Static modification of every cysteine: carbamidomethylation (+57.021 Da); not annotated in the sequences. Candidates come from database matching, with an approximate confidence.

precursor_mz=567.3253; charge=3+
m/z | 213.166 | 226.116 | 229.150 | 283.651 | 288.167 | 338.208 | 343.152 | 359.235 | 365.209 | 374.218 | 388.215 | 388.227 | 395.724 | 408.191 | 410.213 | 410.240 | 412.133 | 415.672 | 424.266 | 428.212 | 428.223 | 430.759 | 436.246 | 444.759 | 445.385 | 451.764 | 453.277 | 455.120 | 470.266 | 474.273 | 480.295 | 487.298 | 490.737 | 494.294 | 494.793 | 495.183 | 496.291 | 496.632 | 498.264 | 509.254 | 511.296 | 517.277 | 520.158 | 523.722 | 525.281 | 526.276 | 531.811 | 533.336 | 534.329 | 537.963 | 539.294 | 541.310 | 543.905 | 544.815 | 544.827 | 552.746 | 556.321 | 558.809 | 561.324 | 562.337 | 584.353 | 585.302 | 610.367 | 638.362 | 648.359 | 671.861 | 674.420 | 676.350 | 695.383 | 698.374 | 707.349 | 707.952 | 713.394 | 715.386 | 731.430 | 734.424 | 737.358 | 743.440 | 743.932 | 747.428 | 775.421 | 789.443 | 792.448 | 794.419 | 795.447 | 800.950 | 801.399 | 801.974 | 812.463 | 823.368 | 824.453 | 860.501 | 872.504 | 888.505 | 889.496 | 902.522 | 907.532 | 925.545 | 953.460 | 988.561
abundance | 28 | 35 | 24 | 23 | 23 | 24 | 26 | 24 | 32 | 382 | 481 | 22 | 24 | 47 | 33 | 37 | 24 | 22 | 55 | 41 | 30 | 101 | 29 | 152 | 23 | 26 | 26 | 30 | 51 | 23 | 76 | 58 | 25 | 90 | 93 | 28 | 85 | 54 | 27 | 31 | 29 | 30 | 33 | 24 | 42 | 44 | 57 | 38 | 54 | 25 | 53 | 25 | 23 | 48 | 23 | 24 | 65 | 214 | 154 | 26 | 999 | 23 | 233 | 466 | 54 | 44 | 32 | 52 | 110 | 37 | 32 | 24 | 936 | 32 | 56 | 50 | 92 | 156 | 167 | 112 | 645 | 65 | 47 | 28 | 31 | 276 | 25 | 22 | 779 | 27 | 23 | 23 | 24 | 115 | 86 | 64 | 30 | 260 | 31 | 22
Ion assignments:
| m/z | ion |
|---|---|
| 584.353 | y5 |
| 713.394 | y6 |
| 812.463 | y7 |
| 775.421 | b7 |
| 388.215 | b7 2+ |
| 638.362 | b6 |
| 800.950 | y14 2+ |
| 925.545 | y8 |
| 610.367 | a6 |
| 558.809 | b10 2+ |
| 743.440 | y13 2+ |
| 561.324 | precursor-H2O 3+ |
| 444.759 | b8 2+ |
| 888.505 | b8 |
| 747.428 | a7 |
| 695.383 | y6-H2O |
| 494.793 | b9 2+ isotope |
| 494.294 | b9 2+ |
| 487.298 | y4 |
| 531.811 | y9 2+ |
| 424.266 | int(GRPL) |
| 470.266 | y4-NH3 |
| 734.424 | y13-H2O 2+ |
| 525.281 | b5 |
| 410.240 | int(PQAL) |
| 698.374 | b13-NH3 2+ |
| 410.213 | b4-H2O |
| 795.447 | y7-NH3 |
| 428.223 | b4 |
| 907.532 | y8-H2O |
| 436.246 | b8-NH3 2+ |
Top hit: VN(+0.98)GRPLHLVEPQALR
Confidence: very likely, 90%
Mods: deamidation on N2
Molecular formula: C75H126N24O21
Measured neutral mass: 1698.954 Da

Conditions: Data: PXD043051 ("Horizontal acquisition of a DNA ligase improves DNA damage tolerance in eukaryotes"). The sample was sourced from Adineta vaga. Recorded for this sample: material: whole animal soluble protein extract. Proteolysis was carried out with trypsin. MS/MS acquired on timsTOF Pro.